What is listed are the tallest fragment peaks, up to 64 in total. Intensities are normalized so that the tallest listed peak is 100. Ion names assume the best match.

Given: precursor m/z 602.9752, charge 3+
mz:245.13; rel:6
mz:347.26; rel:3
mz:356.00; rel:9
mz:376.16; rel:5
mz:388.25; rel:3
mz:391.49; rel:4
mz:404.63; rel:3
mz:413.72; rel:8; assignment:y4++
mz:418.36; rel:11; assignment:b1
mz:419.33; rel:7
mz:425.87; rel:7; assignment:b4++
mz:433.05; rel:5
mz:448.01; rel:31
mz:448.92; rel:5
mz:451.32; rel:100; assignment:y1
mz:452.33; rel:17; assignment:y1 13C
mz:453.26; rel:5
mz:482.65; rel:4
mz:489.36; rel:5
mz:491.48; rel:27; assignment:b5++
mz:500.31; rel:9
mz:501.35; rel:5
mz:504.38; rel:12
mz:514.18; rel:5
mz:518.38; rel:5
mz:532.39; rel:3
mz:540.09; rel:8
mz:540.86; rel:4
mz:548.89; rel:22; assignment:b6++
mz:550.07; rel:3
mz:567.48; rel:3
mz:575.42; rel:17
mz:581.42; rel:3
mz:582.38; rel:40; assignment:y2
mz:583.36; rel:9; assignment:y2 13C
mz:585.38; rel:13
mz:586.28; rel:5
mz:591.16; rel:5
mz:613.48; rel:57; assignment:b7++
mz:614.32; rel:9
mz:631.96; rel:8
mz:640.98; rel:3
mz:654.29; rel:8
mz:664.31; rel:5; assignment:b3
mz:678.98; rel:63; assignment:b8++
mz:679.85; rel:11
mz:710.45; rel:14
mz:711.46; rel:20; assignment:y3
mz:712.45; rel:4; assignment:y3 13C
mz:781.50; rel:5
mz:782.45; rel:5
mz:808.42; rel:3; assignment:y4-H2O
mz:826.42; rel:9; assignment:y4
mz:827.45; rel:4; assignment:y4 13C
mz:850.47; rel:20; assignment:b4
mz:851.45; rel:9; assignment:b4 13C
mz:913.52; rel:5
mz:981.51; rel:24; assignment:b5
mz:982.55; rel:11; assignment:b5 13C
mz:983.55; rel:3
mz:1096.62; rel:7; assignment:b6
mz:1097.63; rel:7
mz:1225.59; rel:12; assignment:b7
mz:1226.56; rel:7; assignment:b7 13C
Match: [TMTpro]-IMDWMDEMK[TMTpro]
Reliability: 0.99
Mods: a TMTpro tag on the N-terminus and a TMTpro tag on K9
Mass error: +1.5 ppm
Backbone bonds with an ion: 7 of 8
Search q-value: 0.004
Organism: Homo sapiens
Neutral mass: 1805.904 Da
Peptide ends: one end was not made by the enzyme
Stretches of unproven order: M2-D3

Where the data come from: The sample analysed here came from Homo sapiens. Sample conditions: material: retina (macular punch inferior to fovea); mixed in multiplex: post-mortem interval 12 h and 18 h, 7 donors; fraction: high pH fraction 30% acetonitrile. Enzyme: trypsin. The peptide ions were fragmented by CID; the mass spectrometer was Orbitrap Eclipse. MS2 resolution: low (0.5 m/z tolerance).